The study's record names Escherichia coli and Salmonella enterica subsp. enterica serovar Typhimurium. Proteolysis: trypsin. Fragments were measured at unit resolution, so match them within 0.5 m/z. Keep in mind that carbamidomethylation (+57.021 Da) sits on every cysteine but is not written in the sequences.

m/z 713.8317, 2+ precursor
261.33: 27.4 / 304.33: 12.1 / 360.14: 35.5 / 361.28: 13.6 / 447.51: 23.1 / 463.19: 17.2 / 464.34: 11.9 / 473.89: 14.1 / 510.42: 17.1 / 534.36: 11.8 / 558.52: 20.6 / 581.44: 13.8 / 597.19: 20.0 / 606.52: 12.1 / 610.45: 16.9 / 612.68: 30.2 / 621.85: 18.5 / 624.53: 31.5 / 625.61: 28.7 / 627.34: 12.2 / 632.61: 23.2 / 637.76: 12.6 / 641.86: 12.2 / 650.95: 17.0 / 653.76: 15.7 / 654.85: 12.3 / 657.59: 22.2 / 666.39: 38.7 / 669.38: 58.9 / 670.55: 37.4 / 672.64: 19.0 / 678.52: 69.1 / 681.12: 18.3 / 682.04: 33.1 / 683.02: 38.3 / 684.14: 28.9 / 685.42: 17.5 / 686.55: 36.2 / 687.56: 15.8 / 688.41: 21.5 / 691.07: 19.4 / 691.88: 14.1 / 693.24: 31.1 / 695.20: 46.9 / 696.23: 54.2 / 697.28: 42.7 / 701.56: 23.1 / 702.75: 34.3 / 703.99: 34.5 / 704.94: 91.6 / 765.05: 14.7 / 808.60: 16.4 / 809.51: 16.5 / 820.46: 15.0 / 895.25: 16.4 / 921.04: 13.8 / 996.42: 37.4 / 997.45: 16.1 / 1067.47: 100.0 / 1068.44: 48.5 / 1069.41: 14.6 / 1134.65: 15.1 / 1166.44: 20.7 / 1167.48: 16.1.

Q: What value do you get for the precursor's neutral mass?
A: The value is 1425.649 Da, the product of (m/z − 1.00728) and 2.

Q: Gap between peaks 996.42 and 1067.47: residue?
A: For a gap of 71.05, the match is alanine (A), with residue mass 71.04.

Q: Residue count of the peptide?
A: 12 amino acid residues.

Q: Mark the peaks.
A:
m/z 360.14: b3
m/z 534.36: y9++
m/z 693.24: y5
m/z 704.94: parent-H2O++
m/z 895.25: y7
m/z 996.42: y8
m/z 997.45: y8 isotope
m/z 1067.47: y9
m/z 1068.44: y9 isotope
m/z 1166.44: y10
m/z 1167.48: y10 isotope

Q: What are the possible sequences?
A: M(ox)LVATSDLEM(ox)ER
Estimated confidence: 99%